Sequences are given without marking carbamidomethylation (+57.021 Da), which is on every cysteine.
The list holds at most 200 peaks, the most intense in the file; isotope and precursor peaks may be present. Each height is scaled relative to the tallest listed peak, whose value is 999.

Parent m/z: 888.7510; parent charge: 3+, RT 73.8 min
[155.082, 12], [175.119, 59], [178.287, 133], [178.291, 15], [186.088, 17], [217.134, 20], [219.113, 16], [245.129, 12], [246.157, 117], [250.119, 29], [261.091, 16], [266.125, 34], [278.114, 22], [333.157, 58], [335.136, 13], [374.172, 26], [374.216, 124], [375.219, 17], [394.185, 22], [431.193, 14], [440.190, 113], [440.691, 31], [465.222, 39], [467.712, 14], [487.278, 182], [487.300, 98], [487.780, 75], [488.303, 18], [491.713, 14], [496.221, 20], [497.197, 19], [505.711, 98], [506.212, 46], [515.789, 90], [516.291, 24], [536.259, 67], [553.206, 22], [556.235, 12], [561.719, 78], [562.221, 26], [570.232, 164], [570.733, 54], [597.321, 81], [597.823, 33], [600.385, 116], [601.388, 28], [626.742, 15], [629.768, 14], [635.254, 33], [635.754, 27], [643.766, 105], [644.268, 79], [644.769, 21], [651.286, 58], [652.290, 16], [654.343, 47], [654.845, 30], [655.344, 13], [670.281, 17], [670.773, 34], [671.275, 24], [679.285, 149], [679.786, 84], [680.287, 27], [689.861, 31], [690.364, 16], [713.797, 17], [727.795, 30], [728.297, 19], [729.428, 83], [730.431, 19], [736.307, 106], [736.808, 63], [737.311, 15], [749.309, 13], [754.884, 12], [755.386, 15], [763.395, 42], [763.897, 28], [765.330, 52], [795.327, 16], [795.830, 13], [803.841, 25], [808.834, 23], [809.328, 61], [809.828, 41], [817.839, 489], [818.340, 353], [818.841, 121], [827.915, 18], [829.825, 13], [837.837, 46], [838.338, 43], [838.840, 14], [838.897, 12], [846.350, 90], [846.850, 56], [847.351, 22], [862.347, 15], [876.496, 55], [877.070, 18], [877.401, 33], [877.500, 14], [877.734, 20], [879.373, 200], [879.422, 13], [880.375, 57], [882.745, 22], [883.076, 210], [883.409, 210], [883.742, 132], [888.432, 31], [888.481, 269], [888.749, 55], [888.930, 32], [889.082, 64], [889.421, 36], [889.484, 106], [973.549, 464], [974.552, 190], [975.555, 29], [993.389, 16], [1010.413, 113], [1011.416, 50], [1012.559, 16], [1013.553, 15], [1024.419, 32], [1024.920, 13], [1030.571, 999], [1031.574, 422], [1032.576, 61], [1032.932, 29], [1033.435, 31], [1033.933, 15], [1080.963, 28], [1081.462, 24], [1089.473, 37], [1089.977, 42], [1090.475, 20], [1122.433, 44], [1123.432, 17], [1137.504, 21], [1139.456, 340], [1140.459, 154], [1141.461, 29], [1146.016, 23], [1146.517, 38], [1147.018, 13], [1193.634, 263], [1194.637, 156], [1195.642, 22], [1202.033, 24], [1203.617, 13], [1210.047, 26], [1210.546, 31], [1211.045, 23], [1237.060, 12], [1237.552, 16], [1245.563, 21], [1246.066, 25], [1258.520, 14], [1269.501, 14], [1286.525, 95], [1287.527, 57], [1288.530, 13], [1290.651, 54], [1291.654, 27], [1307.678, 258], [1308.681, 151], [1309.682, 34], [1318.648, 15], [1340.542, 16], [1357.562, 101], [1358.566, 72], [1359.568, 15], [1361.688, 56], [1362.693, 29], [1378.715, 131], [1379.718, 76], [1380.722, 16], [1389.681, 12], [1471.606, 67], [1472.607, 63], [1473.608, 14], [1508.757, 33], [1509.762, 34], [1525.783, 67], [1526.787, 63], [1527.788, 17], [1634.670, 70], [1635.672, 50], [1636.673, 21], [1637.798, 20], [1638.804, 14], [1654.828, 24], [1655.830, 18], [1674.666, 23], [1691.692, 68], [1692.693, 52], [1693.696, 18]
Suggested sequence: HQQAADNNMEFANYGPFELLQAR - 0.99
PTMs: none | Molecular formula: C116H170N34O37S | Monoisotopic mass: 2663.2187 Da | Source protein: Exu regulon transcriptional regulator (exuR, P0ACL3) | Protein's organism: Escherichia coli | Neutral mass: 2663.231 Da
Assignments: int GP at 155.08, y1 at 175.12, int AN at 186.09, int PF-CO at 217.13, int FA at 219.11, int PF at 245.13, y2 at 246.16, int NY-CO at 250.12, int ME at 261.09, b2 at 266.13, int NY at 278.11, int FAN at 333.16, int NYG at 335.14, int PFE at 374.17, y3 at 374.22, y3 isotope at 375.22, b3 at 394.19, int GPFE at 431.19, b8++ at 440.19, b8++ isotope at 440.69, b4 at 465.22, y8++ at 487.28, y4 at 487.30, y8++ isotope at 487.78, y4 isotope at 488.30, int FANY at 496.22, b9-NH3++ at 497.20, b9++ at 505.71, b9++ isotope at 506.21, y9++ at 515.79, y9++ isotope at 516.29, b5 at 536.26, b10-NH3++ at 561.72, b10-NH3++ isotope at 562.22, b10++ at 570.23, b10++ isotope at 570.73, y10++ at 597.32, y10++ isotope at 597.82, y5 at 600.39, y5 isotope at 601.39, b11-NH3++ at 635.25, b11-NH3++ isotope at 635.75, b11++ at 643.77, b11++ isotope at 644.27, b11++ 2nd isotope at 644.77, b6 at 651.29, b6 isotope at 652.29, y11++ at 654.34, y11++ isotope at 654.85, y11++ 2nd isotope at 655.34, b12-H2O++ at 670.28, b12-NH3++ at 670.77, b12-NH3++ isotope at 671.28, b12++ at 679.29, b12++ isotope at 679.79, b12++ 2nd isotope at 680.29, y12++ at 689.86, y12++ isotope at 690.36, b13-NH3++ at 727.80, b13-NH3++ isotope at 728.30, y6 at 729.43, y6 isotope at 730.43, b13++ at 736.31, b13++ isotope at 736.81, b13++ 2nd isotope at 737.31, y13-NH3++ at 754.88, y13-NH3++ isotope at 755.39, y13++ at 763.40, y13++ isotope at 763.90, b7 at 765.33, b14-H2O++ at 808.83, b14-NH3++ at 809.33, b14-NH3++ isotope at 809.83, b14++ at 817.84, b14++ isotope at 818.34, b14++ 2nd isotope at 818.84, y14++ at 827.92, b15-NH3++ at 837.84, b15-NH3++ isotope at 838.34, b15-NH3++ 2nd isotope at 838.84, b15++ at 846.35, b15++ isotope at 846.85, b15++ 2nd isotope at 847.35, b8-NH3 at 862.35, y7 at 876.50, y7 isotope at 877.50, b8 at 879.37, b8 isotope at 880.38, parent-H2O+++ at 882.75, parent-NH3+++ at 883.08, parent-NH3+++ isotope at 883.41, parent-NH3+++ 2nd isotope at 883.74, parent+++ at 888.75, parent+++ isotope at 889.08, parent+++ 2nd isotope at 889.42, y8 at 973.55, y8 isotope at 974.55, y8 2nd isotope at 975.56, b9-NH3 at 993.39, b9 at 1010.41, b9 isotope at 1011.42, y9-H2O at 1012.56, b18-NH3++ at 1024.42, b18-NH3++ isotope at 1024.92, y9 at 1030.57, y9 isotope at 1031.57, y9 2nd isotope at 1032.58, b18++ at 1032.93, b18++ isotope at 1033.44, b18++ 2nd isotope at 1033.93, b19-NH3++ at 1080.96, b19-NH3++ isotope at 1081.46, b19++ at 1089.47, b19++ isotope at 1089.98, b19++ 2nd isotope at 1090.48, b10-NH3 at 1122.43, b10-NH3 isotope at 1123.43, b20-NH3++ at 1137.50, b10 at 1139.46, b10 isotope at 1140.46, b10 2nd isotope at 1141.46, b20++ at 1146.02, b20++ isotope at 1146.52, b20++ 2nd isotope at 1147.02, y10 at 1193.63, y10 isotope at 1194.64, y10 2nd isotope at 1195.64, b21++ at 1210.05, b21++ isotope at 1210.55, b21++ 2nd isotope at 1211.05, b22-NH3++ at 1237.06, b22-NH3++ isotope at 1237.55, b22++ at 1245.56, b22++ isotope at 1246.07, b11-NH3 at 1269.50, b11 at 1286.53, b11 isotope at 1287.53, b11 2nd isotope at 1288.53, y11-NH3 at 1290.65, y11-NH3 isotope at 1291.65, y11 at 1307.68, y11 isotope at 1308.68, y11 2nd isotope at 1309.68, b12-NH3 at 1340.54, b12 at 1357.56, b12 isotope at 1358.57, b12 2nd isotope at 1359.57, y12-NH3 at 1361.69, y12-NH3 isotope at 1362.69, y12 at 1378.72, y12 isotope at 1379.72, y12 2nd isotope at 1380.72, b13 at 1471.61, b13 isotope at 1472.61, b13 2nd isotope at 1473.61, y13-NH3 at 1508.76, y13-NH3 isotope at 1509.76, y13 at 1525.78, y13 isotope at 1526.79, y13 2nd isotope at 1527.79, b14 at 1634.67, b14 isotope at 1635.67, b14 2nd isotope at 1636.67, y14-NH3 at 1637.80, y14-NH3 isotope at 1638.80, y14 at 1654.83, y14 isotope at 1655.83, b15-NH3 at 1674.67, b15 at 1691.69, b15 isotope at 1692.69, b15 2nd isotope at 1693.70

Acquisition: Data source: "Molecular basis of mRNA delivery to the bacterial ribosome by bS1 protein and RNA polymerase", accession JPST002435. The sample originates from Escherichia coli. The sample: fraction: peptide SEC fraction 8. The protein sample was treated with trypsin for digestion. For these measurements the instrument was Orbitrap Fusion Lumos and fragmentation was done by HCD.